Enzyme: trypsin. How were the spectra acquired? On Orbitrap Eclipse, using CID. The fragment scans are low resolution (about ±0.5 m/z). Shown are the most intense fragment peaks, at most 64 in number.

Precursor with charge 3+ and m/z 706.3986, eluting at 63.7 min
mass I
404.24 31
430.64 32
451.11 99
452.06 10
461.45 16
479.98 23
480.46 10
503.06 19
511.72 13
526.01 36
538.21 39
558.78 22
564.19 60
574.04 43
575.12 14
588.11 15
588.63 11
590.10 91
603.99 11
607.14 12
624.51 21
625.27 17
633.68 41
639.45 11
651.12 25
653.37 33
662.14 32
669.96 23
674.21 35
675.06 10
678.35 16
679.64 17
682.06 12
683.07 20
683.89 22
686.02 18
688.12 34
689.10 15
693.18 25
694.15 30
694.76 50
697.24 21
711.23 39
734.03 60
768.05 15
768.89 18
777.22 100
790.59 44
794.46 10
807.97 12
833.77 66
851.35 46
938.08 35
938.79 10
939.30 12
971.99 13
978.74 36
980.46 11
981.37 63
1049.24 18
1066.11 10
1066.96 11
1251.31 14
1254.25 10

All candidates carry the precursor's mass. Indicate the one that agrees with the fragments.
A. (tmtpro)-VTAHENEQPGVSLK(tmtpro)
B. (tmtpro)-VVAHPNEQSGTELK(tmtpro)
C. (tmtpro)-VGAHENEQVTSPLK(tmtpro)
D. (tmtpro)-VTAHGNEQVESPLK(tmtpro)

Option B.

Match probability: 99%
Peak annotations:
| m/z | ion |
|---|---|
| 777.22 | b12^2+ |
| 451.11 | y1 |
| 590.10 | b8^2+ |
| 833.77 | b13^2+ |
| 564.19 | y2 |
| 851.35 | y5 |
| 574.04 | b3 |
| 633.68 | b9^2+ |
| 711.23 | b4 |
| 526.01 | b7^2+ |
| 938.08 | y6 |
| 662.14 | b10^2+ |
| 404.24 | b1 |
| 693.18 | y3 |
| 503.06 | b2 |
| 575.12 | b3 isotope |
| 807.97 | y12^2+ |
| 452.06 | y1 isotope |
| 794.46 | y4 |